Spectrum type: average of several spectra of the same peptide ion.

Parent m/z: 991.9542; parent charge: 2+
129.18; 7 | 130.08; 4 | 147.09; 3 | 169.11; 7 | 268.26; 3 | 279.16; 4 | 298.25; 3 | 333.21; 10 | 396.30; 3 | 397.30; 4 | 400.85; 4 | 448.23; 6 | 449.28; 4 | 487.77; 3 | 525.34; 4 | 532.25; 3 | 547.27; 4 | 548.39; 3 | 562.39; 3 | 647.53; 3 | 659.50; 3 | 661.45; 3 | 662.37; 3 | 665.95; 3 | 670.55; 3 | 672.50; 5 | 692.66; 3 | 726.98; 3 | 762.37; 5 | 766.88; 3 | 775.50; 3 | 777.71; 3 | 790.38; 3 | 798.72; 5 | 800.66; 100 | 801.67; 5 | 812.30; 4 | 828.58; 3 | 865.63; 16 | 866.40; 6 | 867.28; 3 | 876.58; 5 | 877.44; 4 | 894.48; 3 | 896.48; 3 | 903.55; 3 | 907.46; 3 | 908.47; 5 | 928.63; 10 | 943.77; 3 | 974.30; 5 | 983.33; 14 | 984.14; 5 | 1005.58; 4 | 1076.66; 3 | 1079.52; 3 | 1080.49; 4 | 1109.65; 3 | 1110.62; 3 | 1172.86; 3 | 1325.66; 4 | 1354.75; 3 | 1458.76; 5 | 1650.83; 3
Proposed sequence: KPAVESYQ(+0.98)TANMDVDGEK - 0.70; alternatively KPAVESYQTAN(+0.98)MDVDGEK - 0.30
Ions assigned (best match):
mz,ion
147.09,y1
333.21,y3
448.23,y4
547.27,y5
662.37,y6
907.46,y8
1079.52,y10
1458.76,y13
396.30,b4
525.34,b5
1005.58,b9
1076.66,b10
1650.83,b15
129.18,y1-H2O
279.16,b3-H2O
876.58,a8

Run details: The biological source of the sample is Zea mays. Fragmentation = HCD. Fragment tolerance: 0.5 m/z.